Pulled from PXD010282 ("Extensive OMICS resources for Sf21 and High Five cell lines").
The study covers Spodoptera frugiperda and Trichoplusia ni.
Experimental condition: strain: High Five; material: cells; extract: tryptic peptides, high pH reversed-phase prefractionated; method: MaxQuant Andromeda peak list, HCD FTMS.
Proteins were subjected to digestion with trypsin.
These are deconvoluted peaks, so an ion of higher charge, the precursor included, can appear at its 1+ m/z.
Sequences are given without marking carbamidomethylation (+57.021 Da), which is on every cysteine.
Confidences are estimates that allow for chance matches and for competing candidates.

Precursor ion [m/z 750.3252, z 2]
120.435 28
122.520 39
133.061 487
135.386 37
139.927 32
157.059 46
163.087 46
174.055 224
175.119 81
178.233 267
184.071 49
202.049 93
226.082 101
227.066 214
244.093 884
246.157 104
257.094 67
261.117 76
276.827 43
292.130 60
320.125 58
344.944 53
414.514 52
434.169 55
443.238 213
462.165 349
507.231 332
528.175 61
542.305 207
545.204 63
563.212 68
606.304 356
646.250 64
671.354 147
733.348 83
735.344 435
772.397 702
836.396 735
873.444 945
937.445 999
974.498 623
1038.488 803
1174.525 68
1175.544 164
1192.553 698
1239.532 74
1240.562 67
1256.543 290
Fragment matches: 175.119 [y1] | 246.157 [y2] | 507.231 [y4] | 606.304 [y5] | 735.344 [y6] | 836.396 [y7] | 937.445 [y8] | 1038.488 [y9] | 1256.543 [y10] | 244.093 [b2] | 462.165 [b3] | 563.212 [b4] | 443.238 [y4-CH4SO] | 542.305 [y5-CH4SO] | 772.397 [y7-CH4SO] | 873.444 [y8-CH4SO] | 1192.553 [y10-CH4SO] | 1239.532 [y10-NH3] | 226.082 [b2-H2O] | 227.066 [b2-NH3] | 545.204 [b4-H2O] | 646.250 [b5-H2O] | 434.169 [a3] | 292.130 [internal-W(diox)T-CO] | 320.125 [internal-W(diox)T]
ID: DQW(diox)TTTEVNM(ox)AR
Reliability: 90%
Chemical formula: C60H94N18O25S | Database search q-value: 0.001 | Observed mass: 1498.636 Da